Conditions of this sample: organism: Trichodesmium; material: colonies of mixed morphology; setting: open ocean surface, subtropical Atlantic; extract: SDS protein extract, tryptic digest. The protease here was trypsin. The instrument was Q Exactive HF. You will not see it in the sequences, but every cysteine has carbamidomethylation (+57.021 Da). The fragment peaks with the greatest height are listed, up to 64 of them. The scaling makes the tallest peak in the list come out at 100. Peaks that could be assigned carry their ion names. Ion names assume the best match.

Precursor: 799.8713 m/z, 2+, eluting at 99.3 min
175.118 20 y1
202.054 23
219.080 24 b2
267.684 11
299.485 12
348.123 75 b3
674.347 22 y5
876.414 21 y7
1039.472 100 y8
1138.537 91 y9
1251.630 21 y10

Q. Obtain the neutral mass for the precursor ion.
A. Mass (neutral) 1597.728 Da, computed as (m/z − 1.00728) × 2.

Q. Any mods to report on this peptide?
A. Yes. The peptide carries the following: oxidation on M2.

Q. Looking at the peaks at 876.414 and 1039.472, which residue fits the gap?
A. Observed difference: 163.058. Matching residue: tyrosine (Y). Residue mass: 163.063.

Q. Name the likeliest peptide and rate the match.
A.
1. AM(ox)EIVYSDQELER, 0.99

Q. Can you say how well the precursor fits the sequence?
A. -0.8 ppm, based on a calculated m/z of 799.8720.

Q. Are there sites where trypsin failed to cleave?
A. None present.